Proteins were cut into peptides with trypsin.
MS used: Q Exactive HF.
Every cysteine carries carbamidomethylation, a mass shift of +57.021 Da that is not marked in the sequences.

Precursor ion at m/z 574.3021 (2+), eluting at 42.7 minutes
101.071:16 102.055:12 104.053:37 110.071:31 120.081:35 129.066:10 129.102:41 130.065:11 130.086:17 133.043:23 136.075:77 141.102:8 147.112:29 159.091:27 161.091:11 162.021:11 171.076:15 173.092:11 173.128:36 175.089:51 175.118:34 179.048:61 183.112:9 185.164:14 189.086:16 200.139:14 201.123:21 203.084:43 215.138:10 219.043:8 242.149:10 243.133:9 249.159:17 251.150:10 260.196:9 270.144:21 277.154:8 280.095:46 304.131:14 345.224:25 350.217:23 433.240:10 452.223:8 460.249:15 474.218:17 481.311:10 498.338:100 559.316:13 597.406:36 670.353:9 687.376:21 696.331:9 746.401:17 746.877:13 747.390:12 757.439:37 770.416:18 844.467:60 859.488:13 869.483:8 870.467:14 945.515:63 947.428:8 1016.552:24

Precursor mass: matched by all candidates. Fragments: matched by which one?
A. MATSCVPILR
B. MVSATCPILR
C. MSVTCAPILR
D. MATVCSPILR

Selected: A, MATSCVPILR. Matched b and y ions by option: 9 for A, 3 for B, 3 for C and 7 for D.

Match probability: 0.99
Annotation:
| m/z | ion |
|---|---|
| 104.053 | imm. M |
| 133.043 | imm. C(cam) |
| 175.089 | a2 |
| 175.118 | y1 |
| 203.084 | b2 |
| 304.131 | b3 |
| 481.311 | y4-NH3 |
| 498.338 | y4 |
| 597.406 | y5 |
| 757.439 | y6 |
| 844.467 | y7 |
| 945.515 | y8 |
| 1016.552 | y9 |